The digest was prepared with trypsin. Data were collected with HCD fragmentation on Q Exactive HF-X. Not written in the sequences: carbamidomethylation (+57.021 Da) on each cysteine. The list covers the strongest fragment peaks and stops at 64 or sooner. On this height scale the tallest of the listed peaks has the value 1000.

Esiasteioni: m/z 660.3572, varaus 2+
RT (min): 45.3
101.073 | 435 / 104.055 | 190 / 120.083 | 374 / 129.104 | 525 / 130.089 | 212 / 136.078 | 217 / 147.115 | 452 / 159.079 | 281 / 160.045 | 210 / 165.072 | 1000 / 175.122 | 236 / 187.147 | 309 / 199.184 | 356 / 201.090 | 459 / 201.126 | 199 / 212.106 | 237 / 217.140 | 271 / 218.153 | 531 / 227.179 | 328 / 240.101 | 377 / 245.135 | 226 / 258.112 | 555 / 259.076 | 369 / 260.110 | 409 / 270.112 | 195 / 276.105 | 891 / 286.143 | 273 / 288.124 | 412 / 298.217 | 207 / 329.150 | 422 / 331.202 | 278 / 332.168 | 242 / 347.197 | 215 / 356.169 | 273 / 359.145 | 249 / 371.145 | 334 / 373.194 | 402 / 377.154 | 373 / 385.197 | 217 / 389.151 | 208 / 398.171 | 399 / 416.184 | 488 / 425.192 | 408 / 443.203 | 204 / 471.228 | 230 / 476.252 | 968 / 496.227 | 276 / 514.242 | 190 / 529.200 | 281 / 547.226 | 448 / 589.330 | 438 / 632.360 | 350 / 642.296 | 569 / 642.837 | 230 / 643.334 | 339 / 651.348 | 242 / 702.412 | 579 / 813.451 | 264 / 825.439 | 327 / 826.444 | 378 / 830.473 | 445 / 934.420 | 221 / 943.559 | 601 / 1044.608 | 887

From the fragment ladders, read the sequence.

For the precursor at m/z 660.3572 in charge state 2+, the neutral mass is 1318.700 Da.

From a start of water plus a proton (19.018), the y ions read from the C-terminal end:
y1 147.115: +128.097 = K
y2 218.153: +71.038 = A
y3 347.197: +129.044 = E
y5 589.330: +242.133 = a gap consistent with E + L/I, or K + N
y6 702.412: +113.082 = L/I
y7 830.473: +128.061 = Q
y8 943.559: +113.086 = L/I
y9 1044.608: +101.049 = T
Gap between the last y ion and the whole peptide (MH+): 275.10 = a gap consistent with M(+15.99) + Q

Stepping through the b ions from the N-terminus, beginning from a proton (1.007):
b2 276.105: +275.098 = a gap consistent with M(+15.99) + Q
b3 377.154: +101.049 = T

What the steps support is {275.098}TLQL{242.133}EAK; they leave the rest open. Any L could be I.

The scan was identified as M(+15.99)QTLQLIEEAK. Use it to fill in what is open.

275.098 Da is M(+15.99)Q, whose residues add up to 275.094.
242.133 Da is IE, whose residues add up to 242.127.
Peptide mass: 1318.680 Da (calculated).

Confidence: secure, 99%
Peak annotations: 101.073 -> Imm-Q, 104.055 -> Imm-M, 129.104 -> y1-H2O, 130.089 -> y1-NH3, 147.115 -> y1, 201.126 -> y2-NH3, 212.106 -> b2-CH4SO, 218.153 -> y2, 259.076 -> b2-NH3, 276.105 -> b2, 347.197 -> y3, 359.145 -> b3-H2O, 377.154 -> b3, 589.330 -> y5, 651.348 -> prec-H2O 2+, 702.412 -> y6, 813.451 -> y7-NH3, 830.473 -> y7, 943.559 -> y8, 1044.608 -> y9